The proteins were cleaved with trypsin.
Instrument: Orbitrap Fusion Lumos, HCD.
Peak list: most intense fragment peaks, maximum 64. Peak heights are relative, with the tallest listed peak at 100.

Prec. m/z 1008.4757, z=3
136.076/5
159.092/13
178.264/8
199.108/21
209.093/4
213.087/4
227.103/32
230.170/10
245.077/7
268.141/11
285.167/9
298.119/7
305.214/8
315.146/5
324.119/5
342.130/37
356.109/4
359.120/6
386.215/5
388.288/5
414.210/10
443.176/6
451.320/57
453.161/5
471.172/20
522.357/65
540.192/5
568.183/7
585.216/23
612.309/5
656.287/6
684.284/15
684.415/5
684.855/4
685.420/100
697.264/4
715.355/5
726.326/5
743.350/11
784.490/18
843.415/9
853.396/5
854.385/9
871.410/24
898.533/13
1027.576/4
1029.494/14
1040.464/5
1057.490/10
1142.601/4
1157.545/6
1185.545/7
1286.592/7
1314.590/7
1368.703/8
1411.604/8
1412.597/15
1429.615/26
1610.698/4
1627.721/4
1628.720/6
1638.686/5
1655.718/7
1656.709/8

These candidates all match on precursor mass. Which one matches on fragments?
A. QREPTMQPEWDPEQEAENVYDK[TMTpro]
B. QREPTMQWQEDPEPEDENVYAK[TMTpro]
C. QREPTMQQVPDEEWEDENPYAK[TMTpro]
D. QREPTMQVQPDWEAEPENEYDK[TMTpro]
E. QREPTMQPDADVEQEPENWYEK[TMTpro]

Answer B: QREPTMQWQEDPEPEDENVYAK[TMTpro].

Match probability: 0.99
Annotation:
  136.076 imm Y
  159.092 imm W
  199.108 int. PT
  209.093 int. EP-H2O
  213.087 int. DP
  227.103 int. EP
  245.077 int. ED
  268.141 b2-NH3
  285.167 b2
  305.214 whole tag
  315.146 int. QW
  324.119 int. EDP-H2O
  342.130 int. EDP
  359.120 int. DEN
  386.215 a3
  414.210 b3
  451.320 y1
  471.172 int. EDPE
  522.357 y2
  585.216 int. PEDEN
  612.309 b5
  684.284 int. PEDENV
  684.855 y9(2+)
  685.420 y3
  697.264 int. PEPEDE
  715.355 a6
  726.326 b6-NH3
  743.350 b6
  784.490 y4
  843.415 a7
  853.396 b7-H2O
  854.385 b7-NH3
  871.410 b7
  898.533 y5
  1027.576 y6
  1029.494 a8
  1040.464 b8-NH3
  1057.490 b8
  1142.601 y7
  1157.545 a9
  1185.545 b9
  1286.592 a10
  1314.590 b10
  1368.703 y9
  1411.604 b11-H2O
  1412.597 b11-NH3
  1429.615 b11
  1627.721 a13
  1628.720 a13 isotope
  1638.686 b13-NH3
  1655.718 b13
  1656.709 b13 isotope